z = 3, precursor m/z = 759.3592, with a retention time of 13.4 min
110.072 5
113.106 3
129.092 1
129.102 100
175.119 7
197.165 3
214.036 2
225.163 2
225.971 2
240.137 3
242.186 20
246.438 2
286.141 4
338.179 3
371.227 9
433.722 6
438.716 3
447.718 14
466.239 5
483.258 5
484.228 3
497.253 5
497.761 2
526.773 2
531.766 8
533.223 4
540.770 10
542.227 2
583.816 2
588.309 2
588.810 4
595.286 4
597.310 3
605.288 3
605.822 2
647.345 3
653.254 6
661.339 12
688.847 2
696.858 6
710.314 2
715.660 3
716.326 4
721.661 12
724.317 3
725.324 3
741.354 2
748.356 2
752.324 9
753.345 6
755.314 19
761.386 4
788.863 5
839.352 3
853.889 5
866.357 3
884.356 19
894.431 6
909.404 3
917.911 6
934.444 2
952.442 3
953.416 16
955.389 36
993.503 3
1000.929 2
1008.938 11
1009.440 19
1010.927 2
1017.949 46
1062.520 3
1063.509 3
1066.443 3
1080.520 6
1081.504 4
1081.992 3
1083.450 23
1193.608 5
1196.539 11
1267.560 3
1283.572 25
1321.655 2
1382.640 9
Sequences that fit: {"LKEAEEGHVSLQAEC(+57.02)EQYR": 0.99}
Modifications: carbamidomethylation on C15; Molecular formula: C95H150N28O35S; Theoretical neutral mass: 2275.0539 Da; Mass error: +0.8 ppm; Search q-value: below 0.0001; Order taken from the database: G7-H8
Peak annotations:
ion	m/z
immonium H	110.072
y1	175.119
b2-NH3	225.163
b2	242.186
y2	338.179
b3	371.227
b8-H2O++	438.716
b8++	447.718
y3	466.239
b9++	497.253
b10-H2O++	531.766
y8-H2O++	533.223
b10++	540.770
y8++	542.227
b11-H2O++	588.309
b11-NH3++	588.810
y4	595.286
b11++	597.310
b12++	661.339
b13++	696.858
y18+++	721.661
precursor-H2O+++	753.345
y5	755.314
b14++	761.386
y13++	788.863
y6-H2O	866.357
y6	884.356
b8	894.431
y15-NH3++	909.404
y15++	917.911
y16++	953.416
y7	955.389
b9	993.503
y17-H2O++	1008.938
y17-NH3++	1009.440
y17++	1017.949
b10-H2O	1062.520
b10-NH3	1063.509
y8-NH3	1066.443
b10	1080.520
y18++	1081.992
y8	1083.450
b11	1193.608
y9	1196.539
y10	1283.572
b12	1321.655
y11	1382.640

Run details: The sample is from Scophthalmus maximus. Sample details: material: liver lipid droplets; time: 48 hours post-injection; treatment: PBS injection (control). The proteins were cleaved with trypsin. Setup: Q Exactive HF, HCD.